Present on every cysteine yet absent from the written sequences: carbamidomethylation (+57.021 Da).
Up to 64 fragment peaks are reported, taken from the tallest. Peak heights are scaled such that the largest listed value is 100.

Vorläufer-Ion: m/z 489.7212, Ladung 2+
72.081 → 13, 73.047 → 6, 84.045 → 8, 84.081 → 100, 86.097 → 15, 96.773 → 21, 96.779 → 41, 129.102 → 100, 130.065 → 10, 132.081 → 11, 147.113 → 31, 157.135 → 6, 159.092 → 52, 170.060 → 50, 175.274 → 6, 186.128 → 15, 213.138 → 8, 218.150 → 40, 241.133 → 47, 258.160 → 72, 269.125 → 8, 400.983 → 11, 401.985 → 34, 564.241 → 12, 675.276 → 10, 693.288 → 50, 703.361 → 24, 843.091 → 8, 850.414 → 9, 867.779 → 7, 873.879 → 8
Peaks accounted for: 147.113 -> y1 +K | 218.150 -> y2 +A | 564.241 -> y5 +CAD | 693.288 -> y6 +E | 129.102 -> y1-H2O | 675.276 -> y6-H2O | 258.160 -> a2 | 72.081 -> imm(V) | 84.045 -> imm(E-H2O) | 84.081 -> imm(K-NH3) | 159.092 -> imm(W)
Putative peptide: WVECADAK
Est. probability: 0.99
Alternative assignments: n/a
Elemental formula: C42H63N11O14S; Mass error: +0.2 ppm; Explained intensity: 59%; Cleavages seen: 4 of 7; Order not fixed by the main ion series: W1-V2, C4-D6

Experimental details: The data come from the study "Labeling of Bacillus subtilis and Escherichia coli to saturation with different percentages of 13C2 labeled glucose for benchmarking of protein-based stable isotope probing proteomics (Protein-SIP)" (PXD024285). The study's record names Escherichia coli and Bacillus subtilis subsp. subtilis 6051-HGW. Sample details: strain: K12; material: cells; medium: M9 minimal medium with glucose; treatment: glucose-2-13C labeling; dose: 0% 13C2 glucose (natural abundance). The proteins underwent trypsin digestion. Spectra were acquired by HCD fragmentation; the instrument was Q Exactive Plus.